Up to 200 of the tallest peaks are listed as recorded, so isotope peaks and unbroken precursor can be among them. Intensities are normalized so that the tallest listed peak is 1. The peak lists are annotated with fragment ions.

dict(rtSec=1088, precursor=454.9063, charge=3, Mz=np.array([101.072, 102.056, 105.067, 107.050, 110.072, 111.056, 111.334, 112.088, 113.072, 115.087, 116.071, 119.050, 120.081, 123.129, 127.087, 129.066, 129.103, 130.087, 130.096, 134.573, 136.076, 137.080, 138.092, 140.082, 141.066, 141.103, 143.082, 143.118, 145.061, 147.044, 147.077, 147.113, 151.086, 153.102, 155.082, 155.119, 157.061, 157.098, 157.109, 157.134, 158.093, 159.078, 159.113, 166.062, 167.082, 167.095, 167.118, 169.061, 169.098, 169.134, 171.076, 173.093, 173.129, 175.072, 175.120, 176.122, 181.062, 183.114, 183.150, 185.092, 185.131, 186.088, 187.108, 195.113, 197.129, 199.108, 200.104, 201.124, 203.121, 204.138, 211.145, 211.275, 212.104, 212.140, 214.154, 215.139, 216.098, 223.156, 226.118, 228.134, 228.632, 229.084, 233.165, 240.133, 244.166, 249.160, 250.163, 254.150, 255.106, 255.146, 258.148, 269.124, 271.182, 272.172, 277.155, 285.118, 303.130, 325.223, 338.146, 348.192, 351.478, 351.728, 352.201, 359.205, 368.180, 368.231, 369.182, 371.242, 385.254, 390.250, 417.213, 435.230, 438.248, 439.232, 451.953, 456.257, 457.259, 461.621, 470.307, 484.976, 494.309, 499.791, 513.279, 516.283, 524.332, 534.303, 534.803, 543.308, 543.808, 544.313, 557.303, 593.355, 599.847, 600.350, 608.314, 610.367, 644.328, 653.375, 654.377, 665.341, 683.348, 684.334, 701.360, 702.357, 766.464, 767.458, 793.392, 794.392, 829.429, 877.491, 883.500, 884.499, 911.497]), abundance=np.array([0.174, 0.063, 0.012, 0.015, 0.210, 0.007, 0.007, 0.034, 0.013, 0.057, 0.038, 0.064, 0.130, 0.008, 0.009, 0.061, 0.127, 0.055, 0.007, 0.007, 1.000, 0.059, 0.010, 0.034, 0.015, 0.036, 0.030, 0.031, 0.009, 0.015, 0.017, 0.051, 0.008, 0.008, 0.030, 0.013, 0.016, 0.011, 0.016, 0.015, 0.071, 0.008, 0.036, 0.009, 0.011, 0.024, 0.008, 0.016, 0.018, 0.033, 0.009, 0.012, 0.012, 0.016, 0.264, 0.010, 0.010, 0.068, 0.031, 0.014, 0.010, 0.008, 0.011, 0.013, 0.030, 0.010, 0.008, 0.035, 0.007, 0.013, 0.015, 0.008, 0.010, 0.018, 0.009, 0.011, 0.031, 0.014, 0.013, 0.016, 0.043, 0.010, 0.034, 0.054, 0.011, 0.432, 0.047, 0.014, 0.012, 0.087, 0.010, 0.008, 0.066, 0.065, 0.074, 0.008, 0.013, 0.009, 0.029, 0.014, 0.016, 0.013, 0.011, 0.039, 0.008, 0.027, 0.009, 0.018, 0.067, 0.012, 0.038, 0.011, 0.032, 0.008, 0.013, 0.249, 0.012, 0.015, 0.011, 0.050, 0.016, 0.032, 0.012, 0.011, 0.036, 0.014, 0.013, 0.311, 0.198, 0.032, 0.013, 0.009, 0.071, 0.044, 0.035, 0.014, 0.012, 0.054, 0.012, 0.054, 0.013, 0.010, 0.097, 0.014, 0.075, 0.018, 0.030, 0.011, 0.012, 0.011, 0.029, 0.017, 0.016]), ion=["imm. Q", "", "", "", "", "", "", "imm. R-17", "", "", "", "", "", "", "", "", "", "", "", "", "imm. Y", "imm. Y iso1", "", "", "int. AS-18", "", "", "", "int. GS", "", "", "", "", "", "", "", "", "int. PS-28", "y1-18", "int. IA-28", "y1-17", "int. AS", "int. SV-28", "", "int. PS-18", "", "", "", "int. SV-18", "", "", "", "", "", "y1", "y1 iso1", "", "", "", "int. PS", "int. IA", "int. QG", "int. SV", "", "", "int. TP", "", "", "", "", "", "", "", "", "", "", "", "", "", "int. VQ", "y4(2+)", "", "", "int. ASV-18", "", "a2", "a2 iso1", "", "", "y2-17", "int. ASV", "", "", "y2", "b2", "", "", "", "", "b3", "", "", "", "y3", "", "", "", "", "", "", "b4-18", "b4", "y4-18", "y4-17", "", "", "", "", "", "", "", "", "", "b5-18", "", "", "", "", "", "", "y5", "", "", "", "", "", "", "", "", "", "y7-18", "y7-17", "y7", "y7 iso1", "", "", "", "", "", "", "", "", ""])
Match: YIASVQGSTPSPR
Certainty: near certain
Modified residues: none; Chemical formula: C59H95N17O20; Source protein: E3 SUMO-protein ligase RanBP2 (RANBP2, P49792); Residues: 11-23; Species: Homo sapiens; Observed mass: 1361.697 Da

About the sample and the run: Source organism: Homo sapiens. The sample: strain: HUVEC (primary human umbilical vein endothelial cells); material: endothelial cells; treatment: interleukin 1-beta; extract: nuclear protein fraction; method: label-free DDA, Q Exactive. Enzyme: trypsin. Fragmentation method: HCD.